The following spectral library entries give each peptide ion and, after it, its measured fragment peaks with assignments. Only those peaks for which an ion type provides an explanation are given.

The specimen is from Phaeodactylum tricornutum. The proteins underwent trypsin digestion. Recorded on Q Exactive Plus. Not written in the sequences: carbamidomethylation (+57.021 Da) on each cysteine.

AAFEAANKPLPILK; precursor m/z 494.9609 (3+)
[115.086, 45] = a2; [120.081, 100] = immonium F; [129.102, 45] = y1-H2O; [130.086, 18] = y1-NH3; [143.081, 24] = b2; [147.112, 25] = y1; [187.144, 5] = y3++; [260.196, 22] = y2;
[324.228, 6] = int LPI; [348.153, 10] = int AFE; [470.332, 24] = y4; [532.841, 10] = y10++; [534.363, 5] = int PLPIL; [597.366, 6] = y11++; [680.468, 30] = y6; [808.556, 5] = y7;
[922.610, 6] = y8; [1064.692, 5] = y10
Match probability: 99%

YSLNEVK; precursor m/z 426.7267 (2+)
[60.045, 1] = immonium S; [72.081, 8] = immonium V; [84.045, 2] = immonium E-H2O; [84.081, 6] = immonium K-NH3; [86.097, 18] = immonium L/I; [87.055, 3] = immonium N; [102.055, 2] = immonium E; [129.102, 7] = y1-H2O;
[130.086, 4] = y1-NH3; [136.075, 100] = immonium Y; [147.112, 7] = y1; [173.127, 3] = int SL-CO; [183.112, 1] = int SL-H2O; [201.122, 2] = int SL; [223.106, 13] = a2; [226.081, 1] = int NE-H2O;
[228.133, 3] = int LN; [233.091, 1] = b2-H2O; [244.091, 8] = int NE; [246.180, 10] = y2; [251.101, 4] = b2; [315.164, 2] = int SLN; [325.149, 1] = int NEV-H2O; [343.159, 3] = int NEV;
[357.176, 6] = int LNE; [357.214, 2] = y3-H2O; [375.221, 2] = y3; [444.206, 5] = int SLNE; [472.238, 2] = y4-NH3; [489.264, 6] = y4; [602.347, 6] = y5; [689.378, 11] = y6
Match probability: 99%

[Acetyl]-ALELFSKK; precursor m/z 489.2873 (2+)
[84.045, 3] = immonium E-H2O; [84.081, 10] = immonium K-NH3; [86.060, 5] = a1; [86.097, 100] = immonium L/I; [102.055, 4] = immonium E; [114.055, 5] = b1; [120.081, 17] = immonium F; [129.102, 23] = y1-H2O;
[130.086, 4] = y1-NH3; [147.112, 7] = y1; [198.124, 1] = int SK-H2O; [215.139, 11] = int LE-CO; [216.134, 11] = int SK; [227.139, 15] = b2; [233.164, 1] = int LF-CO; [243.134, 14] = int LE;
[257.198, 1] = y2-H2O; [261.160, 1] = int LF; [275.207, 5] = y2; [344.229, 1] = y3-H2O; [348.193, 1] = int LFS; [356.180, 7] = b3; [362.239, 8] = y3; [363.201, 3] = int FSK;
[367.216, 3] = y6-H2O++; [432.764, 4] = y7++; [469.264, 2] = b4; [491.298, 2] = y4-H2O; [509.308, 11] = y4; [622.391, 16] = y5; [733.424, 4] = y6-H2O; [751.433, 13] = y6;
[864.512, 4] = y7
Match probability: 99%

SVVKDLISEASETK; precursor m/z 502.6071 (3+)
[129.102, 100] = y1-H2O; [130.086, 28] = y1-NH3; [147.112, 49] = y1; [159.112, 74] = a2; [187.107, 27] = b2; [230.149, 10] = y2-H2O; [248.160, 36] = y2; [270.107, 12] = int SEA-H2O;
[288.118, 9] = int SEA; [343.197, 9] = int VKD; [359.191, 10] = y3-H2O; [456.279, 9] = int VKDL; [464.233, 17] = y4; [529.297, 25] = b5; [535.270, 42] = y5; [642.380, 40] = b6;
[664.310, 13] = y6; [751.344, 45] = y7
Match probability: 99%